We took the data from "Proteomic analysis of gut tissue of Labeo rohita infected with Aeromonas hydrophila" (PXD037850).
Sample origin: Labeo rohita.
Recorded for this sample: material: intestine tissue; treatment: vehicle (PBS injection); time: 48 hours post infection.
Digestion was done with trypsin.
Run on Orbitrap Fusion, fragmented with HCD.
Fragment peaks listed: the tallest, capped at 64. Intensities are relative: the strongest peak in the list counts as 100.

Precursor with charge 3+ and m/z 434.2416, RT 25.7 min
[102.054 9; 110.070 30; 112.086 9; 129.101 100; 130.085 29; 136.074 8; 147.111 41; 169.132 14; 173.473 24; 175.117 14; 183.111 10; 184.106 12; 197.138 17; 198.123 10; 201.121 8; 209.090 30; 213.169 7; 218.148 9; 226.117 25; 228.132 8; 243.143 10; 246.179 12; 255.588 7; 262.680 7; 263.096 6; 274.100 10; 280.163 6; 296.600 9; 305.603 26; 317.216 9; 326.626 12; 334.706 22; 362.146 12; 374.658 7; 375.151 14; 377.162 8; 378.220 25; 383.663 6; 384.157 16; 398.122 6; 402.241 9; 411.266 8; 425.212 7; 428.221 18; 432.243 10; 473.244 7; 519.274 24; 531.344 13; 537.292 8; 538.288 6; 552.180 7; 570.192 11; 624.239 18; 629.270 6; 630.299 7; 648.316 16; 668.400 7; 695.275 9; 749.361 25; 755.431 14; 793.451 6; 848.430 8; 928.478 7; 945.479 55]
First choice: LNKPVTESDAVK [99%]
Molecular formula: C56H97N15O20
Calculated monoisotopic mass: 1299.7034 Da
Precursor error: -0.4 ppm
Intensity explained: 40%
Cleavages seen: 10 of 11
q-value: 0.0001
Measured neutral mass: 1299.703 Da
Residues whose order the peaks leave open: L1-N2
Peak assignments:
* 147.11 = y1
* 246.18 = y2
* 317.22 = y3
* 432.24 = y4
* 519.27 = y5
* 648.32 = y6
* 749.36 = y7
* 848.43 = y8
* 945.48 = y9
* 473.24 = y9(2+)
* 537.29 = y10(2+)
* 228.13 = b2
* 129.10 = y1-H2O
* 130.09 = y1-NH3
* 630.30 = y6-H2O
* 274.10 = internal SDA
* 629.27 = internal PVTESD
* 102.05 = Imm-E